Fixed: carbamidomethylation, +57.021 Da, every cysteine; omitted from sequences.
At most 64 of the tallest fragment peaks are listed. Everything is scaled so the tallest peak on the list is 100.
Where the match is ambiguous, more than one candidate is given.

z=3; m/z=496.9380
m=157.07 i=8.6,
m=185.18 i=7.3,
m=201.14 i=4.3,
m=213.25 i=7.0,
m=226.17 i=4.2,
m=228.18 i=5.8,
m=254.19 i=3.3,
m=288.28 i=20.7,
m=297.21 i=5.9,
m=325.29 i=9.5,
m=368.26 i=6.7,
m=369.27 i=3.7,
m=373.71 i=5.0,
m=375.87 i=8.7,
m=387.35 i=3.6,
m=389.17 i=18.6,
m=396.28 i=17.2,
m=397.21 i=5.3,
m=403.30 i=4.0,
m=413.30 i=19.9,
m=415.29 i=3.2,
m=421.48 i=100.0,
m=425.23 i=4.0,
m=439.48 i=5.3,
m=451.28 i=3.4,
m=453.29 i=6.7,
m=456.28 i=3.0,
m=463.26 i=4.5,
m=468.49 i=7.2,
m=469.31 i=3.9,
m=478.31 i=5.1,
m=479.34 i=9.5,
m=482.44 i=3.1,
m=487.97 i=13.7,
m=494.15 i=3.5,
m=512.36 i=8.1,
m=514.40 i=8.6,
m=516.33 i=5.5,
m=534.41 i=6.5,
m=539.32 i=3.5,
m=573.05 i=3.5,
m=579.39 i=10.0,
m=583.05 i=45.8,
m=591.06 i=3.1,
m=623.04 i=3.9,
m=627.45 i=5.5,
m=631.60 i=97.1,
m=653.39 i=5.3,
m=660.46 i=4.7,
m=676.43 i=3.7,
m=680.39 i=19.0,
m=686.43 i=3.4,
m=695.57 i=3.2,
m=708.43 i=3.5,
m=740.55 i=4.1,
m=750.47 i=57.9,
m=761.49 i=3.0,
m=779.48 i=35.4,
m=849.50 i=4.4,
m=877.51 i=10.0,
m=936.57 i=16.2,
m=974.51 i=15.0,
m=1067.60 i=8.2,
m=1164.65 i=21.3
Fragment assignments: 288.28 y(2) +LR, 403.30 y(3) +D, 516.33 y(4) +L, 653.39 y(5) +H, 750.47 y(6) +P, 375.87 y(6)²⁺, 849.50 y(7) +V, 425.23 y(7)²⁺, 936.57 y(8) +S, 1067.60 y(9) +M, 534.41 y(9)²⁺, 1164.65 y(10) +P, 583.05 y(10)²⁺, 389.17 y(10)³⁺, 631.60 y(11)²⁺ +P, 421.48 y(11)³⁺, 695.57 y(13)²⁺ +GA, 157.07 b(2) +VG, 228.18 b(3) +A, 325.29 b(4) +P, 686.43 y(13)-H2O²⁺, 478.31 b(10)-H2O²⁺, 297.21 a(4)
Potential peptides:
* VGAPPMSVPHLDLR	99%
Calculated monoisotopic mass: 1487.7919 Da
Share of listed intensity explained: 61%
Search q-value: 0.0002
Observed mass: 1487.792 Da
Order taken from the database: L13-R14

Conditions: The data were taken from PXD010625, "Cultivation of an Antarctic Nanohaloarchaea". Conditions of this sample: run type: fraction series; organism: Candidatus Nanohaloarchaeum antarcticus with Halorubrum lacusprofundi (enrichment co-culture); material: cells (whole cell protein extract); extract: SDS-PAGE gel slice, in-gel trypsin digest; fraction: gel slice 52-95 kDa. Protease used: trypsin. Acquired on Orbitrap Fusion Lumos. Fragment m/z values are accurate only to about 0.5.